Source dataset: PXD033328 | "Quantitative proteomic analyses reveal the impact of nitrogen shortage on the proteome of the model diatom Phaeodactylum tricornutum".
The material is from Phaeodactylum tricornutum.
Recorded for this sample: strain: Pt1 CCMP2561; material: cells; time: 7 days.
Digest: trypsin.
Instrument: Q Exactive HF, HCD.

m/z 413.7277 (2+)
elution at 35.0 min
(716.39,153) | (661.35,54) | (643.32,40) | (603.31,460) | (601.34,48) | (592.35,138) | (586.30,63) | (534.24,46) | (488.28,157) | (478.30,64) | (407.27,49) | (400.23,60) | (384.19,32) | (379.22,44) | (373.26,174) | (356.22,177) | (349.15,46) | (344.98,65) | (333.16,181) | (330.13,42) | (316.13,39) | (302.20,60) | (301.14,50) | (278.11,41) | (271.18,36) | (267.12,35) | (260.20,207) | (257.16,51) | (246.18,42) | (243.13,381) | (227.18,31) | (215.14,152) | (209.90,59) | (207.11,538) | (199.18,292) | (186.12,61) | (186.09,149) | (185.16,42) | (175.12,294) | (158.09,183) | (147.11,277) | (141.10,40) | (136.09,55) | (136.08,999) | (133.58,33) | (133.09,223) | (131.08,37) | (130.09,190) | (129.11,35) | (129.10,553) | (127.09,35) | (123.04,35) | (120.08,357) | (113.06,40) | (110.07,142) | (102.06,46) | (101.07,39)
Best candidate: AYNAFLK (98%)
Modifications: none
Elemental formula: C40H59N9O10
Matched intensity: 45%
Bond coverage: 5 of 6
Observed mass: 825.441 Da
Annotated peaks: 136.08 is Y immonium; 129.10 is y1-H2O+; 207.11 is a2+; 120.08 is F immonium; 147.11 is y1+; 260.20 is y2+; 130.09 is y1-NH3+; 333.16 is int(NAF); 592.35 is y5+; 478.30 is y4+; 407.27 is y3+; 349.15 is b3+